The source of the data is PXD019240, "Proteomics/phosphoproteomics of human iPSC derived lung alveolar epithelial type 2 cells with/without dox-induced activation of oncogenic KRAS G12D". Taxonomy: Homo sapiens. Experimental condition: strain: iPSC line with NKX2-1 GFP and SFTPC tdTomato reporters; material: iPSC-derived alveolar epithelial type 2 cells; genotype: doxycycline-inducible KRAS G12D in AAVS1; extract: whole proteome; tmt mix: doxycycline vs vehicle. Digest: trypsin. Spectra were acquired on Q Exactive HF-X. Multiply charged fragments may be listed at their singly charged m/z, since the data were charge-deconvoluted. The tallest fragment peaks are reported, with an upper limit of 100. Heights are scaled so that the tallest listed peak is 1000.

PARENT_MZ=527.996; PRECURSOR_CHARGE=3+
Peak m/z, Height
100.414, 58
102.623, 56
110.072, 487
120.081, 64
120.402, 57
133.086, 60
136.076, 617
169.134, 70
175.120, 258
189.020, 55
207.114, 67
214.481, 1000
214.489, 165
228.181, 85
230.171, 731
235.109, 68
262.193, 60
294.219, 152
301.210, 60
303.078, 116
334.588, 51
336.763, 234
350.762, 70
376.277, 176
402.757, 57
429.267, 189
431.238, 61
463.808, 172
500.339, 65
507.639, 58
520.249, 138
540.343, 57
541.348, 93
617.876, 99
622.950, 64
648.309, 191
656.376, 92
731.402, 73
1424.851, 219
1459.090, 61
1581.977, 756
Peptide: [TMT6plex]-K[TMT6plex]IPEPSPVTR, 0.90
Mods: a TMT 6/10/11-plex tag on the N-terminus and a TMT 6/10/11-plex tag on K1
Theoretical neutral mass: 1580.9656 Da
Matched intensity: 31%
Backbone bonds with an ion: 4 of 9
Protein match: Kinesin-like protein KIF21A (KIF21A, Q7Z4S6)
Location: 1234-1243
Species: Homo sapiens
Precursor neutral mass: 1580.966 Da
Annotation: y1 = 175.120 | intact tag = 230.171 | b1++ = 294.219 | b2++ = 350.762 | b4++ = 463.808 | y6 = 656.376 | p = 1581.977